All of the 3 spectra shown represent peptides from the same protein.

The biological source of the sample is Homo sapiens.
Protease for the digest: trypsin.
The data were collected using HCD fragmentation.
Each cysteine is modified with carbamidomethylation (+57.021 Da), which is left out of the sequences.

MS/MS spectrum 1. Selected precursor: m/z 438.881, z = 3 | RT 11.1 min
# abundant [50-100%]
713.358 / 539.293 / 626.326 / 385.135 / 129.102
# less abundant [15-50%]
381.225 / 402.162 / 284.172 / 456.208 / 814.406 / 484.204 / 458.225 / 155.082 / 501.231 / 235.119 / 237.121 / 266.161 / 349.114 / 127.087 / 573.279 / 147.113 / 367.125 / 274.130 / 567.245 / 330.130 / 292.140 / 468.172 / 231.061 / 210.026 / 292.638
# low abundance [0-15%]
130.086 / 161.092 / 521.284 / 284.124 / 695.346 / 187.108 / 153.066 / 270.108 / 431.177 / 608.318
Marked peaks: y1 +K 147.113 | y2 +H 284.172 | y3 +P 381.225 | y5 +TG 539.293 | y6 +S 626.326 | y7 +S 713.358 | y8 +T 814.406 | b3 +(+43.01)-KDD 402.162 | b4 +V 501.231 | y1-H2O 129.102 | y1-NH3 130.086 | y2-H2O 266.161 | y5-H2O 521.284 | y6-H2O 608.318 | y7-H2O 695.346 | b2-NH3 270.108 | b3-NH3 385.135 | b4-NH3 484.204 | b5-H2O²⁺ 292.638 | int(GP-CO) 127.087 | int(GP) 155.082 | int(DD) 231.061 | int(PH) 235.119 | int(GPH) 292.140 | int(DDV) 330.130 | int(DDVT) 431.177
Rank 1: (+43.01)-KDDVTSSTGPHK (0.99)

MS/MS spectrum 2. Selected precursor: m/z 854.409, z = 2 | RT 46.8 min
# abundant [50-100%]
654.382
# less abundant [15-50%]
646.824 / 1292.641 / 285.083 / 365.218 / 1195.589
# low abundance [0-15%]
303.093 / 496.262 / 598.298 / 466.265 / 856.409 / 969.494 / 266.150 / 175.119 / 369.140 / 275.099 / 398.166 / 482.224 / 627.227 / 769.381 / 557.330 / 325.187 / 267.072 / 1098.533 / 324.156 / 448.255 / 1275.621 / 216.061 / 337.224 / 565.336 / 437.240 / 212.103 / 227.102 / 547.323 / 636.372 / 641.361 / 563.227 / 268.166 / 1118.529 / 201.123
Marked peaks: y1 +R 175.119 | y4 +PSH 496.262 | y6 +CI 769.381 | y7 +S 856.409 | y8 +L 969.494 | y9 +E 1098.533 | y10 +P 1195.589 | y10²⁺ 598.298 | y11 +P 1292.641 | y11²⁺ 646.824 | b2 +(+43.01)-DG 216.061 | b3 +S 303.093 | y11-NH3 1275.621 | b3-H2O 285.083 | b4-H2O 398.166 | a3 275.099 | int(SL) 201.123 | int(PE) 227.102 | int(PPE) 324.156 | int(LPPE) 437.240
Rank 1: (+43.01)-DGSLPPELSCIPSHR (0.99)

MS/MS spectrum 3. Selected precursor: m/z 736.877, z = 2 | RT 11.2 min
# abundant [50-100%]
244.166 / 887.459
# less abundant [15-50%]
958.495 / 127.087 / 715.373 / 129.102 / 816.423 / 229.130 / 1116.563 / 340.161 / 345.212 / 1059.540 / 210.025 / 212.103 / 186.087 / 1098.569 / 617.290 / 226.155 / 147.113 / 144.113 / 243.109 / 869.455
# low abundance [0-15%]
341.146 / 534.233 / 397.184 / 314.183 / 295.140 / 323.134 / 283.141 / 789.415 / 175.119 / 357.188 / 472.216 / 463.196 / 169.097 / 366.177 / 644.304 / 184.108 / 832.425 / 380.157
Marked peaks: y1 +K 147.113 | y2 +P 244.166 | y3 +T 345.212 | y7 715.373 | y8 +T 816.423 | y9 +A 887.459 | y10 +A 958.495 | y11 +T 1059.540 | y12 +G 1116.563 | b2 +(+43.01)-KG 229.130 | b3 +Q 357.188 | y1-H2O 129.102 | y2-H2O 226.155 | y9-H2O 869.455 | b2-NH3 212.103 | b3-NH3 340.161 | b4-NH3 397.184 | a1 144.113 | int(GQ) 186.087 | int(NQ) 243.109
Rank 1: (+43.01)-KGQGTAATGNQATPK (0.98)

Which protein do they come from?
FK506-binding protein 15 (FKBP15, Q5T1M5).

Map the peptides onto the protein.
KGQGTAATGNQATPK (49-63), DGSLPPELSCIPSHR (1022-1036), KDDVTSSTGPHK (1125-1136).

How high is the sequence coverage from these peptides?
Sequence coverage is 3% (42 of 1219 residues).